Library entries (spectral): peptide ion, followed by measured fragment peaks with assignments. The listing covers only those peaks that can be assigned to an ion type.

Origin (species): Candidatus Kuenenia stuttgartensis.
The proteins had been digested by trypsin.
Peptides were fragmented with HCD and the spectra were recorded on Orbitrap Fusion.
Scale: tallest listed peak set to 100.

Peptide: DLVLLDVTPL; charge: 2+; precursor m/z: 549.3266
mass=201.124, height=29 = a2
mass=229.119, height=34 = b2
mass=229.156, height=100 = y2
mass=328.188, height=29 = b3
mass=342.204, height=10 = int. LLD
mass=441.273, height=15 = b4
mass=554.357, height=10 = b5
Probability: 98%

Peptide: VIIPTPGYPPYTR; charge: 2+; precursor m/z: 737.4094
mass=136.076, height=3 = imm. Y
mass=155.082, height=6 = int. PG
mass=171.114, height=12 = int. PT-CO
mass=185.166, height=25 = a2
mass=199.109, height=12 = int. PT
mass=211.145, height=3 = int. IP
mass=213.161, height=55 = b2
mass=312.193, height=3 = int. IPT
mass=318.146, height=12 = int. PGY
mass=326.246, height=4 = b3
mass=475.742, height=48 = y8++
mass=516.249, height=3 = int. PTPGY
mass=526.266, height=6 = y9++
mass=536.286, height=3 = y4
mass=574.793, height=5 = y10++
mass=616.312, height=3 = y5-NH3
mass=631.335, height=8 = y11++
mass=633.339, height=49 = y5
mass=796.403, height=6 = y6
mass=853.424, height=10 = y7
mass=950.478, height=66 = y8
mass=1051.525, height=8 = y9
mass=1130.567, height=4 = y10-H2O
mass=1148.579, height=100 = y10
mass=1261.663, height=6 = y11
Probability: 99%

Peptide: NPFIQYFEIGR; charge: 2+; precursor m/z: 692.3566
mass=120.081, height=26 = imm. F
mass=175.120, height=5 = y1
mass=184.109, height=9 = a2
mass=195.077, height=9 = b2-NH3
mass=212.104, height=20 = b2
mass=217.134, height=12 = int. PF-CO
mass=232.142, height=10 = y2
mass=245.130, height=15 = int. PF
mass=341.162, height=16 = b3-H2O
mass=342.146, height=28 = b3-NH3
mass=345.226, height=14 = y3
mass=358.215, height=5 = int. PFI
mass=359.173, height=46 = b3
mass=447.729, height=8 = y7-H2O++
mass=455.231, height=6 = b4-NH3
mass=472.258, height=6 = b4
mass=474.269, height=11 = y4
mass=621.338, height=30 = y5
mass=635.337, height=12 = y10++
mass=784.402, height=62 = y6
mass=894.451, height=13 = y7-H2O
mass=895.434, height=19 = y7-NH3
mass=912.462, height=100 = y7
mass=1025.546, height=92 = y8
mass=1172.616, height=34 = y9
Probability: 99%

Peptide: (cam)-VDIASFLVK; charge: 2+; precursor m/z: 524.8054
mass=120.081, height=3 = imm. F
mass=129.103, height=100 = a1
mass=130.087, height=3 = y1-NH3
mass=147.114, height=6 = y1
mass=201.124, height=1 = int. DI-CO
mass=229.119, height=1 = int. DI
mass=235.109, height=2 = int. SF
mass=244.130, height=14 = a2
mass=246.182, height=9 = y2
mass=261.161, height=2 = int. FL
mass=272.125, height=42 = b2
mass=272.162, height=1 = int. IAS
mass=288.136, height=5 = int. ASF-H2O
mass=300.157, height=1 = int. DIA
mass=306.146, height=5 = int. ASF
mass=348.193, height=5 = int. SFL
mass=357.215, height=1 = a3
mass=359.267, height=7 = y3
mass=385.210, height=6 = b3
mass=387.189, height=2 = int. DIAS
mass=419.231, height=13 = int. IASF
mass=447.262, height=2 = int. SFLV
mass=456.247, height=3 = b4
mass=506.336, height=5 = y4
mass=543.280, height=1 = b5
mass=593.369, height=16 = y5
mass=664.406, height=39 = y6
mass=672.338, height=2 = b6-H2O
mass=777.490, height=41 = y7
mass=874.507, height=2 = y8-H2O
mass=892.518, height=44 = y8
Probability: 85%